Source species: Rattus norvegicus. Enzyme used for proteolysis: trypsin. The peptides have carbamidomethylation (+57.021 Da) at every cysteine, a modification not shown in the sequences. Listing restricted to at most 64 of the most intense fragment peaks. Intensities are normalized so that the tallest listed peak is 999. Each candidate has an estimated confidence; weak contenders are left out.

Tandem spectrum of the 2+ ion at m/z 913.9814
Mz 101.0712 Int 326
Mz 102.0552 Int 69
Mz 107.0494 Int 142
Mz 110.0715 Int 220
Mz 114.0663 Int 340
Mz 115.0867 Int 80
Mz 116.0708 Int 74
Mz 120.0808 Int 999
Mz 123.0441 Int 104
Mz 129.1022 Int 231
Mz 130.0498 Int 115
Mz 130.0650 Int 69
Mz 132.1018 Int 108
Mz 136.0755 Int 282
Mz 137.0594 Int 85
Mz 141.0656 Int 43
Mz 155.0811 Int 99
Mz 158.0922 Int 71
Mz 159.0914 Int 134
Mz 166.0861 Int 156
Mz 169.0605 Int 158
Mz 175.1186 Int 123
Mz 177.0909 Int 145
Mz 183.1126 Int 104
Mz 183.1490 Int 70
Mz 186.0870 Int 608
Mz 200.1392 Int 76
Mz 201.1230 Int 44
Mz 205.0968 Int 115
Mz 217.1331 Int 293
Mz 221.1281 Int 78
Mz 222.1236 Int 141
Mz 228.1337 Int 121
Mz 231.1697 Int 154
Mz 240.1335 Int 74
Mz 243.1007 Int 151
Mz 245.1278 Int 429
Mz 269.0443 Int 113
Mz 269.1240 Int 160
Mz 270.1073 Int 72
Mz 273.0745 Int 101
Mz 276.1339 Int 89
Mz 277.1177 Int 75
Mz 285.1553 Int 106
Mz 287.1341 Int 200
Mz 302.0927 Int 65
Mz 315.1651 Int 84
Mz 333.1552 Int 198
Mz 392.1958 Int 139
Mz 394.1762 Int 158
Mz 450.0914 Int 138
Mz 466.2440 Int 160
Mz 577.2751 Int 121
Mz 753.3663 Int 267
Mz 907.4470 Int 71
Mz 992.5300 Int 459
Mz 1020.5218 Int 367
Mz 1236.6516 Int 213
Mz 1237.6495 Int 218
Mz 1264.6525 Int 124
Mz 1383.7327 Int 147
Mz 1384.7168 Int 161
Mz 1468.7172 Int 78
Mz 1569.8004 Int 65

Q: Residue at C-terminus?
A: Leucine or isoleucine (L/I)

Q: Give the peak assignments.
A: 132.1018 [y1 +L], 231.1697 [y2 +V], 186.0870 [b2 +AN], 287.1341 [b3 +T], 753.3663 [b6 +FYR], 907.4470 [b8 +PG], 1020.5218 [b9 +L], 1264.6525 [b11 +PF], 169.0605 [b2-NH3], 269.1240 [b3-H2O], 270.1073 [b3-NH3], 158.0922 [a2], 992.5300 [a9], 1236.6516 [a11], 285.1553 [internal GQV], 333.1552 [internal FGQ], 392.1958 [internal PFF], 577.2751 [internal PFFGQ], 101.0712 [Q immonium], 120.0808 [F immonium], 136.0755 [Y immonium], 1237.6495 [a11 13C]

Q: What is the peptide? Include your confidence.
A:
1. ANTFYRPGLPFFGQVL: almost certain, 99%

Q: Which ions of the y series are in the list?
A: y1 and y2.

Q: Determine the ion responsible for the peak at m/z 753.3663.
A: Identity of m/z 753.3663: b6 - the first 6 residues (ANTFYR), charge 1+.

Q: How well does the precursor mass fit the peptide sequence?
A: Referenced to the computed m/z of 913.9830, the error is -1.8 ppm.

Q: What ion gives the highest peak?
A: What appears at m/z 120.0808 is F immonium, namely the immonium ion of phenylalanine.